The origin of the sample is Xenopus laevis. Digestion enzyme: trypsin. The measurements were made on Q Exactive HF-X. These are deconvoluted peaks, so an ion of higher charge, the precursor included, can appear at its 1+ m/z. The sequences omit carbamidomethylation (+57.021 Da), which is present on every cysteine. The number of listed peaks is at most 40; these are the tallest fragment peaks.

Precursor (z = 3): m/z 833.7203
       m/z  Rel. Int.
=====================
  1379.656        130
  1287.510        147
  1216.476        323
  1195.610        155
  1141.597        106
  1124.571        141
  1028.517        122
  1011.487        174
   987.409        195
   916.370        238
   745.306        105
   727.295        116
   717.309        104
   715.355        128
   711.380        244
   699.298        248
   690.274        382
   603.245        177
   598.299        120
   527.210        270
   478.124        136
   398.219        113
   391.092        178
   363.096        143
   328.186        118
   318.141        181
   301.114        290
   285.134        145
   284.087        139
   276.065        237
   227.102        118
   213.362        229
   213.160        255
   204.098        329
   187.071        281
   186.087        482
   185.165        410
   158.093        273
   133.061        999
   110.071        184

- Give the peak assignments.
  - y(1), 133.061
- y(2)-18, 186.087
- a(2), 185.165
- b(6), 690.274
- y(2), 204.098
- b(11), 1216.476
- y(3)-17, 301.114
- y(2)-17, 187.071
- internal-PEAND, 527.210
- b(2), 213.160
- b(8), 916.370
- internal-DC, 276.065
- b(9), 987.409
- Imm-H, 110.071
- y(3), 318.141
- internal-DCD, 391.092
- b(5), 603.245
- y(9)-17, 1011.487
- y(11)-17, 1195.610
- b(12), 1287.510
- internal-HF, 285.134
- internal-CDS, 363.096
- y(10)-17, 1124.571
- internal-DCDS, 478.124
- y(6), 715.355
- y(9), 1028.517
- internal-PE, 227.102
- b(3), 328.186
- internal-LHF, 398.219
- y(10), 1141.597

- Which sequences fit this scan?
  IVDCDSPEANDAALEALHFINAN (prob. 0.99)

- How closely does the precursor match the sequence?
  The calculated m/z equals 833.7201; accordingly, the error equals +0.3 ppm.

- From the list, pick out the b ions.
  b2, b3, b5, b6, b8, b9, b11 and b12.